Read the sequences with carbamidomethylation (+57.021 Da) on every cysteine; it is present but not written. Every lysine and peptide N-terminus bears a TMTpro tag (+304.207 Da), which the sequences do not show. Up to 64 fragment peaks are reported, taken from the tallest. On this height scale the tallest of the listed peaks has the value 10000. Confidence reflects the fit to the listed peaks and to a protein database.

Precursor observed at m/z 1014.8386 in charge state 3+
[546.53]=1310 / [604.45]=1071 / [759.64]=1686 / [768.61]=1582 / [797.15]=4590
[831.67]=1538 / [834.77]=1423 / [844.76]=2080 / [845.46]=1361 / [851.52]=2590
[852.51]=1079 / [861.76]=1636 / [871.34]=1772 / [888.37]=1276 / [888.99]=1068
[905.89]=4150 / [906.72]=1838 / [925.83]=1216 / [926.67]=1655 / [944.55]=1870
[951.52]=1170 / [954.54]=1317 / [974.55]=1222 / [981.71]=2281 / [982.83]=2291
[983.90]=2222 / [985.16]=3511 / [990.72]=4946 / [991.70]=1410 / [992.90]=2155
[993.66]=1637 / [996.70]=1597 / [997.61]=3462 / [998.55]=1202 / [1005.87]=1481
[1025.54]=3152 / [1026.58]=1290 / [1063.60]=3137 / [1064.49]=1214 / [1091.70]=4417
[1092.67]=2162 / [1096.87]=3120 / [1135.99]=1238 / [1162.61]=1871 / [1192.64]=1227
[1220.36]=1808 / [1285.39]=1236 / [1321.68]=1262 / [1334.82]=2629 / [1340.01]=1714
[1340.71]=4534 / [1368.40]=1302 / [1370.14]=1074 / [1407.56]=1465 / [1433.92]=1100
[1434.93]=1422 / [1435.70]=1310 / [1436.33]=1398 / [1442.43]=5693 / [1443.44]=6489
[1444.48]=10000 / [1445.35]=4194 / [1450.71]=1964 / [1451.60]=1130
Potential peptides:
  AVESCPDEEEGPFSLPEEERK - 0.90
PTMs: only the fixed ones
Precursor error: +5.1 ppm
Intensity explained: 28%
Backbone bonds with an ion: 8 of 20
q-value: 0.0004
Observed mass: 3041.494 Da
Order not fixed by the main ion series: A1-E3, S4-C5, P6-D7, P12-L15, P16-K21
Peaks accounted for: y14 2+ at 990.72, y11 2+ at 797.15, y6 at 1091.70, b7 at 1063.60, y16 2+ at 1096.87, b5 at 851.52, y6 isotope at 1092.67, b10 at 1450.71, y18 2+ at 1220.36, y12 2+ at 861.76, y10 2+ at 768.61, y6 2+ at 546.53, b9 at 1321.68, b8 at 1192.64, b7 isotope at 1064.49, b10 isotope at 1451.60, b5 isotope at 852.51, b3 at 604.45

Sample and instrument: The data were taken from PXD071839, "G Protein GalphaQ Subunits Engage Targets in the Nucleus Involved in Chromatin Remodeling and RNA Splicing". Source organism: Homo sapiens. Sample details: strain: HEK293A; material: cells; extract: streptavidin pulldown of biotinylated proteins; multiplexed conditions: Galphaq(Q209L)-TurboID, Galphaq(wild type)-TurboID, TurboID-CaaX control. Proteolysis was carried out with trypsin. MS/MS on Orbitrap Fusion, fragmentation by CID. Low-resolution MS/MS; allow 0.5 m/z on fragment masses.